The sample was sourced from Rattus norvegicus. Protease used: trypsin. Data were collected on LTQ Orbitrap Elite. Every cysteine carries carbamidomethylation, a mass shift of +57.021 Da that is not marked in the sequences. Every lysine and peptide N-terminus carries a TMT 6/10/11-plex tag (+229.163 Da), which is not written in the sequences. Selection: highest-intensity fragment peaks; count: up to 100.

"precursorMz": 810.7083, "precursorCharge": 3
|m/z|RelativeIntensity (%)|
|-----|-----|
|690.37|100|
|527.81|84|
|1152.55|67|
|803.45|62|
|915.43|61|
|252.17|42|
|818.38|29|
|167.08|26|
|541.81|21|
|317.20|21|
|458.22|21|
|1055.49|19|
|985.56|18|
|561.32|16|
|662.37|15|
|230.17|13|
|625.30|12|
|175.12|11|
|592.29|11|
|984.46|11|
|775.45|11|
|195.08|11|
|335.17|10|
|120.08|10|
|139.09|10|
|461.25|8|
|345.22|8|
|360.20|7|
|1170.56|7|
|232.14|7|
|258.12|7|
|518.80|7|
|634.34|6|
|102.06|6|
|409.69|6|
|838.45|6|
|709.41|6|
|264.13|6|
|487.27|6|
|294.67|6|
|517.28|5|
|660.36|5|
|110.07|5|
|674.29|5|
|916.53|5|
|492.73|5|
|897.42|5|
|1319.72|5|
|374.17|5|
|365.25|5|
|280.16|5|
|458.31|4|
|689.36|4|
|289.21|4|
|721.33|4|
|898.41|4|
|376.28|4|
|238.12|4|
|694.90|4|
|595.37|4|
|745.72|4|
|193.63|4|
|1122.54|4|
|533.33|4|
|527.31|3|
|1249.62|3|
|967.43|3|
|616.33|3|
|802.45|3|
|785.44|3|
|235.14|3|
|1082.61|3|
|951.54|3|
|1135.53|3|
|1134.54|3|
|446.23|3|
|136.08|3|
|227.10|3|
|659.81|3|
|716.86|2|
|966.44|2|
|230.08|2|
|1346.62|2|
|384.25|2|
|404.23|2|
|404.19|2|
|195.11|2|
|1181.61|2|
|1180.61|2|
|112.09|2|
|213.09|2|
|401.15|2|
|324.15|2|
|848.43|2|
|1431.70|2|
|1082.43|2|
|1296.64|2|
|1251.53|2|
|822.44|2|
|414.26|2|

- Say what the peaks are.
  y1	175.12
y3	360.20
y4	461.25
y5	592.29
y6	721.33
y7	818.38
y7 2+	409.69
y8	915.43
y8 2+	458.22
y9	1082.43
y12 2+	674.29
b1	317.20
b2	414.26
b3	561.32
b4	690.37
b5	803.45
b6	916.53
y8-H2O	897.42
y8-NH3	898.41
y9-H3PO4	984.46
y9-H3PO4 2+	492.73
y10-H3PO4	1055.49
y11-H3PO4	1152.55
y12-H3PO4 2+	625.30
b5-H2O	785.44
b7-H3PO4	985.56
b8-H3PO4	1082.61
a1	289.21
a3	533.33
a4	662.37
a5	775.45
internal PP	195.11
internal PE	227.10
internal PPE	324.15
internal PFE	374.17
imm E	102.06
imm R-NH3	112.09
imm F	120.08
tag ion	230.17

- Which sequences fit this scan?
  1. SPFEIIS[Phospho]PPAS[Phospho]PPEMTGQR (confidence 99%)

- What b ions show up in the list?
  b1, b2, b3, b4, b5 and b6.

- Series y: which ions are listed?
  y1, y3, y4, y5, y6, y7, y8, y9 and y12.

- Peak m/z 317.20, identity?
  mz=317.20; ion=b1; description=the first residue (S), charge 1+